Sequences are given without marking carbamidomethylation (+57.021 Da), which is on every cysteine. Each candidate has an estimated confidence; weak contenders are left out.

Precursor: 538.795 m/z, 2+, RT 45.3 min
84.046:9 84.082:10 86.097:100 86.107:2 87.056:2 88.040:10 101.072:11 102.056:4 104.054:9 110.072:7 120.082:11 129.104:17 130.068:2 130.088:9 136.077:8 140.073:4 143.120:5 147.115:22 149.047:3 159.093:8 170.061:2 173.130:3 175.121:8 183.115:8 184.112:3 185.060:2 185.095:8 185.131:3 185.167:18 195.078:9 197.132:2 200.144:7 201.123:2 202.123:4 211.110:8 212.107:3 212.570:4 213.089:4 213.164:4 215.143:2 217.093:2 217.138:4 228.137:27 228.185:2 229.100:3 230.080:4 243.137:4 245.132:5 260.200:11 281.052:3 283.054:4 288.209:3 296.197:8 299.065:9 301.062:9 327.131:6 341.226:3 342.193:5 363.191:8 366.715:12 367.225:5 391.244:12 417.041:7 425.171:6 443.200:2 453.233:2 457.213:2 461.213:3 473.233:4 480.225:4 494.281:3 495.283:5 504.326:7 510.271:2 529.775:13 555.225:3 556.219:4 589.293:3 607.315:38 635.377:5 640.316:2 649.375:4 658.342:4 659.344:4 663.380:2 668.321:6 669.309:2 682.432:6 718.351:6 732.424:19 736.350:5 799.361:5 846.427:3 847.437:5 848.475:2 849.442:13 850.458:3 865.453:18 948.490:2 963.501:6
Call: LNIESEMIK (confident)
Molecular formula: C46H81N11O16S; Theoretical neutral mass: 1075.5583 Da; Matched intensity: 49%; Bond coverage: 7 of 8; From protein: Bile salt export pump (ABCB11, O95342); Position in protein: 132-140; Measured neutral mass: 1075.575 Da; Peptide ends: one end was not made by the enzyme; Order taken from the database: S5-E6
Peak assignments: y1 = 147.115; y2 = 260.200; y3 = 391.244; y5 = 607.315; y6 = 736.350; y7 = 849.442; y8 = 963.501; b2 = 228.137; b3 = 341.226; y1-H2O = 129.104; y1-NH3 = 130.088; y5-H2O = 589.293; y6-H2O = 718.351; y8-H2O++ = 473.233; b2-NH3 = 211.110; b4-NH3 = 453.233; b6-H2O = 668.321; b6-NH3 = 669.309; b7-H2O = 799.361; a2 = 200.144; prec-H2O++ = 529.775; internal IE-CO = 215.143; internal IE = 243.137; internal SEMI = 461.213; imm E-H2O = 84.046; imm K-NH3 = 84.082; imm L/I = 86.097; imm N = 87.056; imm E = 102.056; imm M = 104.054

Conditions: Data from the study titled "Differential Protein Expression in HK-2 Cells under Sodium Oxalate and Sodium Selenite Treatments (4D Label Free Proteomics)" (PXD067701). The biological material was derived from Homo sapiens. Recorded for this sample: strain: HK-2; material: cells. Enzyme used for proteolysis: trypsin. Run on Q Exactive, fragmented with HCD.